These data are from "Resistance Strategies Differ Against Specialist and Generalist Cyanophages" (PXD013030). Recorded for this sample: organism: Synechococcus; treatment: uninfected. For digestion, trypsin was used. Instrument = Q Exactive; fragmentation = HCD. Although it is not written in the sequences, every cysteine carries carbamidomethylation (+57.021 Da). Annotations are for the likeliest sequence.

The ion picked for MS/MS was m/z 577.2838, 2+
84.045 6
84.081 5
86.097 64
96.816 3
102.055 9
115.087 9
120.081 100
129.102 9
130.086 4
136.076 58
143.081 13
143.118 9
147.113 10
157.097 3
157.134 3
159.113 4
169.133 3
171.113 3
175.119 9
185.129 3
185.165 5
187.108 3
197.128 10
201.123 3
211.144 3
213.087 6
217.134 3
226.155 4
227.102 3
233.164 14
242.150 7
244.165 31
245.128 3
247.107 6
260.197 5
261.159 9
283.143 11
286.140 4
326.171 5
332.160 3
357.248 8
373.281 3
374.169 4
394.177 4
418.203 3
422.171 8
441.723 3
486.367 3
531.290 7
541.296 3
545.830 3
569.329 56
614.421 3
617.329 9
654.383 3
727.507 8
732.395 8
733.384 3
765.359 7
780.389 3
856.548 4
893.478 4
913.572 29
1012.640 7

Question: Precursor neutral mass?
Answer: By the relation M = (m/z − 1.00728) × 2, M is 1152.553 Da.

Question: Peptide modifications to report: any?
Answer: Yes: cyclisation to pyroglutamate on the N-terminus.

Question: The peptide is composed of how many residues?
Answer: The peptide has 9 residues.

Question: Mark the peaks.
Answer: y1 +K = 147.11; y2 +P = 244.17; y3 +L = 357.25; y5 +PD = 569.33; y6 +Y = 732.40; b3 +[-17.0265]-QYF = 422.17; y1-H2O = 129.10; y1-NH3 = 130.09; y2-H2O = 226.16; a1 = 84.05; a2 = 247.11; a3 = 394.18; int. LP = 211.14; int. PD = 213.09; int. PDL = 326.17; K-NH3 immonium = 84.08; L/I immonium = 86.10; F immonium = 120.08; Y immonium = 136.08

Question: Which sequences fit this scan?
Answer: [-17.0265]-QYFYPDLPK
Estimated probability: 98%

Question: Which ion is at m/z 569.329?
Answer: m/z 569.329 is labelled y5, which refers to the last 5 residues (PDLPK), charge 1+.